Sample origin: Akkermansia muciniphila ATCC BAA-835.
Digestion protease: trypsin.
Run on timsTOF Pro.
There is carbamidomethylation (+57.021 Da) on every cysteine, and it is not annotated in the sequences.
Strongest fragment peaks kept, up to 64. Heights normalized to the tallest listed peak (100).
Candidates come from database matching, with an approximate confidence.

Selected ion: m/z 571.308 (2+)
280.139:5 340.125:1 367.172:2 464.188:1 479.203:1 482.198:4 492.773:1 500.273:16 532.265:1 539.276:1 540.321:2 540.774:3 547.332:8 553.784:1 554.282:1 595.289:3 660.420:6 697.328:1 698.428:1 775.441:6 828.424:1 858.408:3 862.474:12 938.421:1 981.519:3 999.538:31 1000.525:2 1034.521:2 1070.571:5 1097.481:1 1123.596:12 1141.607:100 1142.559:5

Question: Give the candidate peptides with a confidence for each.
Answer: AAHSDIPFKR
Estimated probability: 0.99
Runners-up: none in contention

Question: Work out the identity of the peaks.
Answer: 280.139 b3; 340.125 internal-HSD; 367.172 b4; 464.188 b5-H2O; 482.198 b5; 500.273 y8^2+; 547.332 y4; 595.289 b6; 660.420 y5; 775.441 y6; 862.474 y7; 981.519 y8-H2O; 999.538 y8; 1070.571 y9; 1141.607 precursor

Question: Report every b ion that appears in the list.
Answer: b3, b4, b5 and b6.

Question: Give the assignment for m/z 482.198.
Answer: m/z 482.198 is labelled b5, which refers to the first 5 residues (AAHSD), charge 1+.